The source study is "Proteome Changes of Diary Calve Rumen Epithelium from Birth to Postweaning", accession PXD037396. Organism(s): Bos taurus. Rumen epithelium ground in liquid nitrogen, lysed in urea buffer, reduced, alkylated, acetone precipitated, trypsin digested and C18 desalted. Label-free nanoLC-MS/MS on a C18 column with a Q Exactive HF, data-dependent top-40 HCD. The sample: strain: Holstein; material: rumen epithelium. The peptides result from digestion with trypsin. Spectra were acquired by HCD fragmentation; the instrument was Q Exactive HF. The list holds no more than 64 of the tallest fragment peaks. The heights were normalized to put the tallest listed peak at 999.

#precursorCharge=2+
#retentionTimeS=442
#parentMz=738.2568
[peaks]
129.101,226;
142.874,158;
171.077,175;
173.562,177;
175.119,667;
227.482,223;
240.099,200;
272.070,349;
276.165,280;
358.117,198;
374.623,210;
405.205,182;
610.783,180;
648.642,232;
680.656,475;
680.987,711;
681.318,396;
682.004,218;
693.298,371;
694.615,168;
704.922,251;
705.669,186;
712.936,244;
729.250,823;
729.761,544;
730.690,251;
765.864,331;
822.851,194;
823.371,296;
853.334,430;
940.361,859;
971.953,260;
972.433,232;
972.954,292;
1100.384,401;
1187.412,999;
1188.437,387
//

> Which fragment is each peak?
* 175.12 = y1 +R
* 276.17 = y2 +T
* 405.21 = y3 +E
* 693.30 = y5 +C[Carbamidomethyl]Q
* 853.33 = y6 +C[Carbamidomethyl]
* 940.36 = y7 +S
* 1100.38 = y8 +C[Carbamidomethyl]
* 1187.41 = y9 +S
* 272.07 = b2-NH3
* 358.12 = b3-H2O
* 729.25 = p-H2O++

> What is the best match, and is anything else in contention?
QC[Carbamidomethyl]SC[Carbamidomethyl]SC[Carbamidomethyl]C[Carbamidomethyl]QETR
Estimated confidence: high, 99%

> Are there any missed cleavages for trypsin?
Missed cleavages: none.

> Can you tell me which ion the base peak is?
m/z 1187.412 = y9; the last 9 residues (SCSCCQETR), charge 1+.